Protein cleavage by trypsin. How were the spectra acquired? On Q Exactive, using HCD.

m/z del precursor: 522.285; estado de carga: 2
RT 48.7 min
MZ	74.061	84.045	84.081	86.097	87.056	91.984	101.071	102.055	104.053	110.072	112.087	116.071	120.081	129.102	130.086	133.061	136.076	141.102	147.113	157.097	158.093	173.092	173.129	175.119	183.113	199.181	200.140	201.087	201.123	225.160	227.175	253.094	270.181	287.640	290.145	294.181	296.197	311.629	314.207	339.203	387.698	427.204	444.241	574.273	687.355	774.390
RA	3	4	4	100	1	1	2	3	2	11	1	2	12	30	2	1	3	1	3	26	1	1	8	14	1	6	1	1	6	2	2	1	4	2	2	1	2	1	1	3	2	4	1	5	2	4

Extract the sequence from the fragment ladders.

The precursor has m/z 522.285 and charge 2+, which gives a neutral mass of 1042.555 Da.

Here is the y series, read from the C-terminus and starting from water plus a proton (19.018):
y1 175.119: +156.101 = R
y2 290.145: +115.026 = D
y3 427.204: +137.059 = H
y4 574.273: +147.069 = F
y5 687.355: +113.082 = L/I
y6 774.390: +87.035 = S
From the last y ion to the intact peptide (MH+): 269.17 = a mass that would fit L/I + R

b ladder, starting at 1.007 for a proton, read from the N-terminus:
b(n) 157.097: +156.090 = a mass that would fit R, or G + V
b(n) 270.181: +113.084 = L/I

So far the sequence reads [156.090]LSLFHDR, with masses in place of the unread parts. Any L could be I.

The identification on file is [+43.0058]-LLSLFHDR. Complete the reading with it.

156.090: [+43.0058]-L, 156.090 by calculation
The peptide's calculated mass is 1042.556 Da.

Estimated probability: 0.90
Peak identities:
ion	m/z
imm. L/I	86.097
imm. H	110.072
imm. R-NH3	112.087
imm. F	120.081
a1	129.102
b1	157.097
y1-NH3	158.093
int(LS-CO)	173.129
y1	175.119
int(LS-H2O)	183.113
int(LS)	201.123
int(HD)	253.094
b2	270.181
y4^2+	287.640
y2	290.145
int(LSL-H2O)	296.197
int(LSL)	314.207
b3-H2O	339.203
y6^2+	387.698
y3	427.204
y7^2+	444.241
y4	574.273
y5	687.355
y6	774.390